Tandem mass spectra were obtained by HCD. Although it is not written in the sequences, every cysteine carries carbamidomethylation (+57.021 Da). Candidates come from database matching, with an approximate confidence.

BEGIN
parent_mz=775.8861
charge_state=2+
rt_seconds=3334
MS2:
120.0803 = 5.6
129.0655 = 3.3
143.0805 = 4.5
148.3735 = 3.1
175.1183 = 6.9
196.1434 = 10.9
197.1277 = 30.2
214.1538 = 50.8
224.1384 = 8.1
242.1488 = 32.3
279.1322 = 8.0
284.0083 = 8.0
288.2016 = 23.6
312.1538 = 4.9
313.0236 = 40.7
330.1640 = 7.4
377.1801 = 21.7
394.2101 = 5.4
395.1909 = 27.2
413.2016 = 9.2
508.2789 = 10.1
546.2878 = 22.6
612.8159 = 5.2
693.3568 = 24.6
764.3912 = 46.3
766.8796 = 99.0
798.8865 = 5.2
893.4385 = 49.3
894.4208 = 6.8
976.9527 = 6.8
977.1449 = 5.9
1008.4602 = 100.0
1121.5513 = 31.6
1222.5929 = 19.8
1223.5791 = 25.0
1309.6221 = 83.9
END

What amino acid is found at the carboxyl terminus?
Arginine, symbol R.

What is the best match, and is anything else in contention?
QLSTLDEAFEELR
Confidence: 0.99
Also possible: none

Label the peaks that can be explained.
120.08 immonium F | 175.12 y(1) | 214.15 a(2) | 224.14 b(2)-H2O | 242.15 b(2) | 288.20 y(2) | 312.15 b(3)-NH3 | 330.16 int. TLD | 413.20 b(4)-NH3 | 546.29 y(4) | 693.36 y(5) | 764.39 y(6) | 766.88 precursor-H2O^2+ | 893.44 y(7) | 1008.46 y(8) | 1121.55 y(9) | 1222.59 y(10) | 1309.62 y(11)